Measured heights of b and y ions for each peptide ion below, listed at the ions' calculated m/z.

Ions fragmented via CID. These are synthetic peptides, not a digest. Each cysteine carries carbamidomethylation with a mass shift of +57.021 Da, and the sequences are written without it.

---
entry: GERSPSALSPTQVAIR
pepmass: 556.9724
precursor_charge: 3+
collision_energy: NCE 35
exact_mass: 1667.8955
m_z: [172.090, 175.119, 180.124, 187.071, 264.132, 288.203, 307.648, 343.167, 343.172, 344.211, 359.240, 392.737, 399.709, 430.204, 436.253, 443.225, 458.309, 491.751, 492.795, 527.257, 528.314, 542.275, 571.830, 586.367, 606.304, 614.289, 620.356, 655.839, 663.872, 685.326, 687.415, 741.923, 747.899, 784.468, 798.410, 806.444, 871.500, 885.442, 982.495, 984.584, 1055.621, 1142.653]
rel: [1, 3, 1, 2, 1, 8, 1, 4, 4, 2, 11, 72, 46, 4, 68, 100, 11, 6, 5, 9, 6, 21, 1, 11, 9, 3, 2, 18, 2, 15, 14, 11, 20, 91, 38, 1, 28, 51, 1, 2, 1, 1]
assignment: ["b3^2", "y1", "y3^2", "b2", "b5^2", "y2", "b6^2", "b7^2", "b3", "y6^2", "y3", "y7^2", "b8^2", "b4", "y8^2", "b9^2", "y4", "b10^2", "y9^2", "b5", "y10^2", "b11^2", "y11^2", "y5", "b12^2", "b6", "y12^2", "b13^2", "y13^2", "b7", "y6", "y14^2", "b15^2", "y7", "b8", "y15^2", "y8", "b9", "b10", "y9", "y10", "y11"]

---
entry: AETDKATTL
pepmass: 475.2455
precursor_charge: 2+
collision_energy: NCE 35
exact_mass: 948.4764
m_z: [201.087, 233.150, 267.168, 273.132, 302.135, 334.197, 359.174, 375.206, 405.234, 409.698, 417.162, 439.727, 533.329, 545.257, 616.294, 648.356, 717.341, 749.404, 818.389, 878.447]
rel: [40, 18, 1, 1, 6, 2, 1, 8, 3, 10, 4, 5, 5, 3, 5, 14, 23, 100, 16, 1]
assignment: ["b2", "y2", "y5^2", "b5^2", "b3", "y3", "b7^2", "y7^2", "y4", "b8^2", "b4", "y8^2", "y5", "b5", "b6", "y6", "b7", "y7", "b8", "y8"]

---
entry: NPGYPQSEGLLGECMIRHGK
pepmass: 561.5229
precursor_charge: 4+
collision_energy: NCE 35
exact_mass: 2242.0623
m_z: [166.436, 171.100, 204.131, 204.134, 212.103, 249.151, 269.124, 301.155, 305.693, 341.193, 344.169, 371.213, 400.871, 432.188, 438.565, 451.228, 457.573, 497.294, 500.587, 515.750, 529.597, 572.284, 600.802, 604.635, 610.378, 657.299, 657.344, 677.996, 680.652, 685.855, 710.347, 741.419, 744.331, 750.377, 793.893, 873.374, 901.449, 906.448, 930.395, 951.945, 1016.491, 1030.492, 1043.479, 1342.627, 1370.703]
rel: [1, 1, 1, 1, 3, 2, 2, 3, 1, 2, 1, 2, 16, 14, 11, 2, 10, 4, 10, 14, 24, 2, 46, 14, 1, 30, 30, 11, 2, 100, 5, 8, 7, 17, 45, 4, 1, 1, 24, 1, 1, 1, 17, 1, 1]
assignment: ["y4^3", "y3^2", "y5^3", "y2", "b2", "y4^2", "b3", "y7^3", "y5^2", "y3", "y8^3", "y6^2", "y10^3", "b4", "y11^3", "y7^2", "y12^3", "y4", "y13^3", "y8^2", "y14^3", "y15^3", "y10^2", "y16^3", "y5", "b6", "y11^2", "y18^3", "b18^3", "y12^2", "y19^3", "y6", "b7", "y13^2", "y14^2", "b8", "y7", "y16^2", "b9", "b17^2", "y18^2", "y8", "b10", "b13", "y12"]

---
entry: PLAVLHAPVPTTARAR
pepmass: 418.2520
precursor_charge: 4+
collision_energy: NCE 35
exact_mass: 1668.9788
m_z: [175.119, 192.119, 211.144, 225.801, 237.151, 246.156, 258.152, 282.181, 291.175, 316.200, 323.526, 338.198, 347.205, 351.719, 381.250, 386.725, 392.891, 400.245, 402.257, 430.586, 436.259, 449.779, 463.609, 473.294, 484.785, 487.288, 494.334, 498.305, 520.304, 524.983, 548.829, 574.342, 588.833, 599.353, 631.393, 645.375, 675.390, 694.910, 702.430, 712.922, 730.428, 748.441, 772.442, 799.482, 898.551, 1039.601]
rel: [1, 1, 5, 1, 1, 4, 1, 1, 1, 55, 12, 3, 5, 49, 3, 28, 11, 2, 1, 6, 4, 1, 7, 1, 100, 91, 11, 1, 29, 37, 1, 1, 8, 1, 4, 3, 1, 1, 3, 1, 1, 1, 1, 1, 1, 1]
assignment: ["y1", "y5^3", "b2", "y6^3", "y4^2", "y2", "y7^3", "b3", "y8^3", "b6^2", "y9^3", "y6^2", "y10^3", "b7^2", "b4", "y7^2", "y11^3", "b8^2", "y3", "y12^3", "y8^2", "b9^2", "y13^3", "y4", "y9^2", "y14^3", "b5", "b10^2", "y10^2", "y15^3", "b11^2", "y5", "y11^2", "b12^2", "b6", "y12^2", "y6", "y13^2", "b7", "b14^2", "y14^2", "b15^2", "y7", "b8", "b9", "y10"]

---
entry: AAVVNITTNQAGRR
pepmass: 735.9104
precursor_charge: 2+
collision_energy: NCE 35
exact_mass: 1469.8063
m_z: [242.150, 331.220, 341.218, 388.242, 401.718, 452.241, 455.261, 459.279, 508.783, 565.805, 568.345, 587.337, 615.339, 664.873, 669.393, 700.392, 701.380, 770.441, 802.428, 884.484, 903.476, 1012.542, 1016.560, 1083.579, 1130.603, 1140.601, 1229.671, 1296.702, 1328.739]
rel: [35, 3, 14, 5, 7, 39, 21, 9, 34, 38, 35, 13, 61, 48, 25, 17, 17, 4, 13, 5, 36, 14, 12, 8, 20, 1, 3, 100, 2]
assignment: ["b3", "y2", "b4", "y3", "y7^2", "y8^2", "b5", "y4", "y9^2", "y10^2", "b6", "y5", "y11^2", "y12^2", "b7", "y13^2", "y6", "b8", "y7", "b9", "y8", "b10", "y9", "b11", "y10", "b12", "y11", "b13", "y12"]

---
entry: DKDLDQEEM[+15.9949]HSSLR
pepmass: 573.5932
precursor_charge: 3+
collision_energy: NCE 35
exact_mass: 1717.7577
m_z: [175.119, 180.082, 188.121, 244.129, 288.203, 294.137, 300.167, 358.167, 359.156, 373.684, 375.235, 438.206, 462.267, 472.240, 487.209, 502.727, 560.727, 566.756, 587.267, 599.326, 624.270, 629.256, 672.772, 680.812, 715.326, 716.288, 738.325, 746.361, 772.830, 802.373, 844.368, 875.404, 973.411, 1004.447, 1120.446, 1132.505, 1247.532, 1257.505, 1475.643]
rel: [1, 1, 1, 5, 1, 1, 3, 1, 7, 9, 6, 5, 14, 6, 1, 2, 1, 1, 18, 10, 14, 2, 4, 32, 2, 1, 100, 4, 2, 1, 3, 3, 4, 1, 1, 1, 1, 1, 1]
assignment: ["y1", "b3^2", "y3^2", "b2", "y2", "b5^2", "y5^2", "b6^2", "b3", "y6^2", "y3", "y7^2", "y4", "b4", "b8^2", "y8^2", "b9^2", "y9^2", "b5", "y5", "y10^2", "b10^2", "b11^2", "y11^2", "b6", "b12^2", "y12^2", "y6", "b13^2", "y13^2", "b7", "y7", "b8", "y8", "b9", "y9", "y10", "b10", "y12"]

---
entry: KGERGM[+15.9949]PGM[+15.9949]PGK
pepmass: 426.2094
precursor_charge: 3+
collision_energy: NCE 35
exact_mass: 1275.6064
m_z: [147.113, 158.087, 186.124, 204.134, 236.137, 253.126, 264.648, 301.187, 301.652, 315.166, 338.166, 375.170, 386.692, 403.680, 415.203, 448.222, 471.267, 481.731, 488.721, 505.244, 528.289, 537.247, 546.252, 565.758, 574.763, 602.297, 675.324, 772.377, 806.354, 829.398, 976.434]
rel: [2, 1, 1, 1, 1, 1, 1, 6, 6, 1, 2, 1, 1, 3, 9, 4, 1, 3, 9, 2, 1, 2, 6, 19, 100, 5, 1, 1, 1, 1, 1]
assignment: ["y1", "b3^2", "b2", "y2", "b4^2", "y5^2", "b5^2", "y3", "y6^2", "b3", "b6^2", "y7^2", "b7^2", "y8^2", "b8^2", "y4", "b4", "y9^2", "b9^2", "y5", "b5", "b10^2", "y10^2", "b11^2", "y11^2", "y6", "b6", "b7", "y8", "b8", "b9"]

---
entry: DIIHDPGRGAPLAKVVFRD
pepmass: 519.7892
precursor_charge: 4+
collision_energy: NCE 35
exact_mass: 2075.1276
m_z: [219.111, 229.118, 255.154, 268.645, 278.833, 290.146, 302.159, 318.179, 321.167, 342.202, 344.846, 346.174, 348.878, 374.685, 377.196, 382.227, 391.564, 417.745, 437.214, 438.570, 443.598, 452.735, 474.287, 479.261, 481.246, 481.269, 494.956, 514.291, 533.298, 536.283, 547.314, 558.332, 565.291, 586.843, 594.288, 596.337, 621.833, 635.351, 648.371, 654.374, 657.352, 664.893, 691.341, 693.404, 721.399, 741.931, 748.362, 763.446, 770.933, 799.444, 820.468, 834.483, 894.002, 904.464, 924.516, 947.567, 1032.522, 1044.620, 1115.657, 1172.679, 1242.659]
rel: [1, 1, 1, 1, 1, 1, 1, 1, 1, 1, 1, 1, 1, 1, 1, 1, 1, 1, 2, 1, 1, 1, 2, 1, 1, 1, 100, 1, 2, 3, 1, 1, 1, 1, 21, 1, 1, 3, 1, 1, 5, 1, 1, 1, 3, 2, 1, 1, 1, 1, 1, 1, 1, 1, 1, 1, 1, 1, 1, 1, 1]
assignment: ["y3^2", "b2", "y6^3", "y4^2", "y7^3", "y2", "b8^3", "y5^2", "b9^3", "b3", "b10^3", "b6^2", "y9^3", "b7^2", "b11^3", "y6^2", "y11^3", "y7^2", "y3", "b13^3", "y12^3", "b8^2", "y8^2", "b4", "b9^2", "b14^3", "y14^3", "b15^3", "y15^3", "y4", "b16^3", "y10^2", "b11^2", "y11^2", "b5", "b17^3", "b12^2", "y5", "b18^3", "y18^3", "b13^2", "y12^2", "b6", "y13^2", "b14^2", "y14^2", "b7", "y6", "b15^2", "y15^2", "b16^2", "y7", "b17^2", "b8", "y17^2", "y8", "b10", "y9", "y10", "y11", "b12"]

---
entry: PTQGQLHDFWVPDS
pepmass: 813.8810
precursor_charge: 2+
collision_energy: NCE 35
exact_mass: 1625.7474
m_z: [318.130, 327.166, 384.188, 417.198, 439.212, 512.246, 512.746, 558.261, 603.277, 605.786, 622.291, 625.330, 655.320, 703.846, 714.831, 750.346, 761.360, 762.389, 765.355, 865.373, 877.416, 1002.432, 1024.485, 1115.516, 1210.564, 1243.574, 1300.596, 1309.632, 1428.654, 1521.712, 1529.702]
rel: [38, 1, 1, 6, 1, 1, 1, 1, 1, 7, 1, 1, 16, 5, 1, 1, 11, 3, 1, 1, 3, 2, 4, 1, 11, 1, 1, 100, 1, 1, 1]
assignment: ["y3", "b3", "b4", "y4", "b8^2", "b5", "b9^2", "y9^2", "y5", "b10^2", "y10^2", "b6", "b11^2", "b12^2", "y12^2", "y6", "b13^2", "b7", "y13^2", "y7", "b8", "y8", "b9", "y9", "b10", "y10", "y11", "b11", "y12", "b13", "y13"]

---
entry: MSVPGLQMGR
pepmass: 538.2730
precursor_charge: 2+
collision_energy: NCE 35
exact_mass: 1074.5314
m_z: [175.119, 219.080, 232.140, 318.148, 331.176, 363.181, 379.703, 415.201, 429.237, 472.222, 472.753, 491.239, 585.307, 604.324, 661.345, 713.365, 758.398, 844.406, 857.466, 901.427, 944.498]
rel: [2, 3, 1, 10, 1, 4, 58, 3, 23, 4, 4, 6, 2, 2, 4, 1, 100, 1, 5, 1, 2]
assignment: ["y1", "b2", "y2", "b3", "y6^2", "y3", "y7^2", "b4", "y8^2", "b5", "y9^2", "y4", "b6", "y5", "y6", "b7", "y7", "b8", "y8", "b9", "y9"]

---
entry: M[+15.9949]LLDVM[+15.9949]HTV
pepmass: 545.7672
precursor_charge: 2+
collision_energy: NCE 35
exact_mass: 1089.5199
m_z: [219.134, 252.118, 261.127, 356.193, 359.165, 374.211, 487.228, 489.238, 503.228, 588.306, 602.297, 717.324, 735.342, 830.408, 872.400, 943.492, 973.448]
rel: [4, 2, 41, 19, 58, 71, 100, 25, 25, 12, 20, 78, 7, 82, 6, 5, 4]
assignment: ["y2", "y4^2", "b2", "y3", "y6^2", "b3", "b8^2", "b4", "y4", "b5", "y5", "y6", "b6", "y7", "b7", "y8", "b8"]